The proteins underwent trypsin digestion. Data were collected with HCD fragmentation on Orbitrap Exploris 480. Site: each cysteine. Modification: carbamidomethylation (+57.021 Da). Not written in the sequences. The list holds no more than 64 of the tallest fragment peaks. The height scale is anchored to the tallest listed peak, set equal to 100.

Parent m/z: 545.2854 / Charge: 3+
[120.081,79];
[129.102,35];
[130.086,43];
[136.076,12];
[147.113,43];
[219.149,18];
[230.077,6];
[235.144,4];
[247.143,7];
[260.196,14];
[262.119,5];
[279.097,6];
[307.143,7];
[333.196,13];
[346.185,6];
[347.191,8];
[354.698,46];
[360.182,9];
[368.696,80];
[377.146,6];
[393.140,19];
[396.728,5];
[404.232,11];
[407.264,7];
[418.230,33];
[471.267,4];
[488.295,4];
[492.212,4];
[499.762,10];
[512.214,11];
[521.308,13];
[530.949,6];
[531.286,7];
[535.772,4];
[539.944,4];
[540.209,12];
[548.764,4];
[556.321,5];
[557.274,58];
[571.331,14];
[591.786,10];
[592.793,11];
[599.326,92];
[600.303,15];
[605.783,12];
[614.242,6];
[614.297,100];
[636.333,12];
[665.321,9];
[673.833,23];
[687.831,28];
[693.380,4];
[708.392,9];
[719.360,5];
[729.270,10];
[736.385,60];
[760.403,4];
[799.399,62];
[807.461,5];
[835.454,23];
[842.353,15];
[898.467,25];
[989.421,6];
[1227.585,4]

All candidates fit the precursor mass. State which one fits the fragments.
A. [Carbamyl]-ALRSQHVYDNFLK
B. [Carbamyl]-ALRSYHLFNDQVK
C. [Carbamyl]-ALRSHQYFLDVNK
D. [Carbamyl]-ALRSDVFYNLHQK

Best fit: A
Looking at matched b and y ions, we get 19 for A, 3 for B, 6 for C and 3 for D.

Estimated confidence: 85%
Marked peaks: y1 +K 147.11, y2 +L 260.20, y3 +F 407.26, y4 +N 521.31, y5 +D 636.33, y6 +Y 799.40, y7 +V 898.47, y12 2+ 760.40, b4 471.27, b5 +Q 599.33, b6 +H 736.39, b6 2+ 368.70, b7 +V 835.45, b7 2+ 418.23, b8 2+ +Y 499.76, b9 2+ +D 557.27, b10 +N 1227.59, b10 2+ 614.30, b11 2+ +F 687.83, y1-H2O 129.10, y1-NH3 130.09, b6-NH3 719.36, b6-NH3 2+ 360.18, b9-NH3 2+ 548.76, b10-NH3 2+ 605.78, a5 571.33, a6 708.39, a7 807.46, int DN 230.08, int NF 262.12, int YD 279.10, int DNF 377.15, int YDN 393.14, int VYDN 492.21, int YDNF 540.21, immonium F 120.08, immonium Y 136.08